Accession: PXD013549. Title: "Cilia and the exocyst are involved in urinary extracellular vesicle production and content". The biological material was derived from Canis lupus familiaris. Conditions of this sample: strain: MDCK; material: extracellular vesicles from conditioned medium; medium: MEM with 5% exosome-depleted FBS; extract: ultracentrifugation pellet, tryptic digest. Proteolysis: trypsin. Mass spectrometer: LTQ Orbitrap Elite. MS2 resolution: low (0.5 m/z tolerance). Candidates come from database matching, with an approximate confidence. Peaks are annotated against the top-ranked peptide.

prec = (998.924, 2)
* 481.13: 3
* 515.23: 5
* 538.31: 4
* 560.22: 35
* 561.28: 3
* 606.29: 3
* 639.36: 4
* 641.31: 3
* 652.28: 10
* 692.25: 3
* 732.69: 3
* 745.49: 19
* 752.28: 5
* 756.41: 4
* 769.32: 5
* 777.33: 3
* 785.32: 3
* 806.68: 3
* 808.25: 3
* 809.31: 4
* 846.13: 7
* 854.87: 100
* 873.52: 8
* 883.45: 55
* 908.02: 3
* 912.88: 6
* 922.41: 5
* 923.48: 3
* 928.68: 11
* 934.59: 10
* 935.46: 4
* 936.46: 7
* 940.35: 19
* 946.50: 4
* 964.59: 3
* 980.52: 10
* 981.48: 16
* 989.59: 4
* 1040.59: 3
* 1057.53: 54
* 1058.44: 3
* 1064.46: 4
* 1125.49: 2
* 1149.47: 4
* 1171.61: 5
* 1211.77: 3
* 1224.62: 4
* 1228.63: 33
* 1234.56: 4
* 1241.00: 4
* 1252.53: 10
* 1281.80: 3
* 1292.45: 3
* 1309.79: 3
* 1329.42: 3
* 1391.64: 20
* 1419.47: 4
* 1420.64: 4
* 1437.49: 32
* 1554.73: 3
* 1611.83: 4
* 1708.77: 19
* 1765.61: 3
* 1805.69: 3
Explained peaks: 560.22 y4, 745.49 y6 +GQ, 873.52 y7 +Q, 1057.53 y9 +PS, 1171.61 y10 +N, 1228.63 y11 +G, 1391.64 y12 +Y, 1554.73 y13 +Y, 1611.83 y14 +G, 1708.77 y15 +P, 854.87 y15^2, 606.29 b5, 769.32 b6 +Y, 940.35 b8 +GN, 1252.53 b11 +PSQ, 1437.49 b13 +GQ, 752.28 b6-NH3, 808.25 b7-H2O, 809.31 b7-NH3, 922.41 b8-H2O, 1234.56 b11-H2O, 1292.45 b12-NH3, 1805.69 b16-NH3, 1224.62 a11, 561.28 y4 isotope, 1058.44 y9 isotope
Suggested sequence: (cam)-C(cam)APGYYGNPSQGQPC(cam)QR (about even)
Precursor neutral mass: 1995.833 Da